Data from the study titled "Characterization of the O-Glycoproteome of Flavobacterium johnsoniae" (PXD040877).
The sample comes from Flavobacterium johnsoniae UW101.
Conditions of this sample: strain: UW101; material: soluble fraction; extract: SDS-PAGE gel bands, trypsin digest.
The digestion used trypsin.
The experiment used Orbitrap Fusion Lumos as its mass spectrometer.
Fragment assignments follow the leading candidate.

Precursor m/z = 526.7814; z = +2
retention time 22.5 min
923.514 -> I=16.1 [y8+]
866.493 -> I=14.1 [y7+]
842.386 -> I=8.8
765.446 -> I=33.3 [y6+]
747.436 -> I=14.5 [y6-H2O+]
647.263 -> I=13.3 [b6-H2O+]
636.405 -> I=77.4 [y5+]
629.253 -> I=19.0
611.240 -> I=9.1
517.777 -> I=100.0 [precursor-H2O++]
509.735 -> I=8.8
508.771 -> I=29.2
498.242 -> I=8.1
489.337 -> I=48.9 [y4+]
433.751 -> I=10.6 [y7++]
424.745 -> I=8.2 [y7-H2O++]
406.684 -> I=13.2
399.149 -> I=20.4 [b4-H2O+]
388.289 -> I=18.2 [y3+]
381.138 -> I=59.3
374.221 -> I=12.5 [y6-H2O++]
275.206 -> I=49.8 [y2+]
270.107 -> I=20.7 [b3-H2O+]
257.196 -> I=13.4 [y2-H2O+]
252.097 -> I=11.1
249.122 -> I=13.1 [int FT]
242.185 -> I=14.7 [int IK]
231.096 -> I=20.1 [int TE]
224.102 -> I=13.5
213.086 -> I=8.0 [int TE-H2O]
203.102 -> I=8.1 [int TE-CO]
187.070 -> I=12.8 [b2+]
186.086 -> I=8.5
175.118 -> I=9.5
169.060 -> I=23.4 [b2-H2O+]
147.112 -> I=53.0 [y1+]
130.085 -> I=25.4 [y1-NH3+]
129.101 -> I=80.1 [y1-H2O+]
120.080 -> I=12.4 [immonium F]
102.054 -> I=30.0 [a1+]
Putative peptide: EGTEFTIKK
Chance of being right: 99%
Other candidates: none
Elemental formula: C47H77N11O16
Calculated monoisotopic mass: 1051.5550 Da
Mass error: -6.4 ppm
Share of listed intensity explained: 80%
Backbone bonds with an ion: 8 of 8
Protein: Phenylalanine--tRNA ligase beta subunit (pheT, A5FFM8)
Organism: Flavobacterium johnsoniae
Observed mass: 1051.548 Da
Residues whose order the peaks leave open: none